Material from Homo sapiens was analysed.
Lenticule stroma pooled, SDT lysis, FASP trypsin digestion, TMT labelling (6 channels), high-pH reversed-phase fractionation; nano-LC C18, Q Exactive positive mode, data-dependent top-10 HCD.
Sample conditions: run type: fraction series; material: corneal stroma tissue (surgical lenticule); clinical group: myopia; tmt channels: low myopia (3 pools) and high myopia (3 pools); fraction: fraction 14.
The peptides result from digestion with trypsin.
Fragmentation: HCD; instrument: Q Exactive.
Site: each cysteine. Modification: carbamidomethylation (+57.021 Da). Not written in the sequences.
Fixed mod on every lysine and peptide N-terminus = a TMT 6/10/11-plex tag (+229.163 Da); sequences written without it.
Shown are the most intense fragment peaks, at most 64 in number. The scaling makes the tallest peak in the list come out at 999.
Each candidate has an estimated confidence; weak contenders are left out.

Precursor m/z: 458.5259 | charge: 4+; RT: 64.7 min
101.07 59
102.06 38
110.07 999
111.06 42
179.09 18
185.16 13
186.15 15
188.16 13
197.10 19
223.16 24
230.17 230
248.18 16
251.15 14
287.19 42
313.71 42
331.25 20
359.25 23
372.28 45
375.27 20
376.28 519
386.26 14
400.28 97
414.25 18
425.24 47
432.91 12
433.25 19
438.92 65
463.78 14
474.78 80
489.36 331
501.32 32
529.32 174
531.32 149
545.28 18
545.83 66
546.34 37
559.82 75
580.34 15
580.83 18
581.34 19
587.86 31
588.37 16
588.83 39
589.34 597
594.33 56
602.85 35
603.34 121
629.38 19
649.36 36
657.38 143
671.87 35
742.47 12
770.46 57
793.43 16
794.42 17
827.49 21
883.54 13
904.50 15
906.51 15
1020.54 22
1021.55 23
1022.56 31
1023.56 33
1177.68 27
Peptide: not identified
Neutral mass: 1830.074 Da